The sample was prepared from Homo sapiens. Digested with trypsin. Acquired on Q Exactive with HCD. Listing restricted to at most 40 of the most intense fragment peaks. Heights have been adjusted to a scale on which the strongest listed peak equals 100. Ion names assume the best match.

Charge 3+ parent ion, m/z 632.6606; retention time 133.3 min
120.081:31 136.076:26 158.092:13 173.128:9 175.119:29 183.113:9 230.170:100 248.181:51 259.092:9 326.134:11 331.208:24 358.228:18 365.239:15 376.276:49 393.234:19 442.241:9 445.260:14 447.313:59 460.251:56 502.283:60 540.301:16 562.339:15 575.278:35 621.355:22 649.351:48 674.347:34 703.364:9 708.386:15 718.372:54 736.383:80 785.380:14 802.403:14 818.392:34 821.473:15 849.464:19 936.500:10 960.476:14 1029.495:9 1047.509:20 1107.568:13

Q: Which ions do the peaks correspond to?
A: 175.119 (y1 +R) | 331.208 (y3 +GV) | 460.251 (y4 +E) | 575.278 (y5 +D) | 674.347 (y6 +V) | 802.403 (y7 +Q) | 960.476 (y9 +GT) | 1047.509 (y10 +S) | 358.228 (b1 +[TMT6plex]-Q) | 445.260 (b2 +S) | 502.283 (b3 +G) | 649.351 (b4 +F) | 736.383 (b5 +S) | 849.464 (b6 +L) | 936.500 (b7 +S) | 158.092 (y1-NH3) | 442.241 (y4-H2O) | 785.380 (y7-NH3) | 1029.495 (y10-H2O) | 718.372 (b5-H2O) | 621.355 (a4) | 708.386 (a5) | 821.473 (a6) | 120.081 (imm F) | 230.170 (tag ion)

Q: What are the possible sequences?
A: [TMT6plex]-QSGFSLSGTQVDEGVR
Confidence: 99%
Alternative assignments: -

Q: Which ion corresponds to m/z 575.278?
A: The peak at m/z 575.278 comes from y5, that is, the last 5 residues (DEGVR), charge 1+.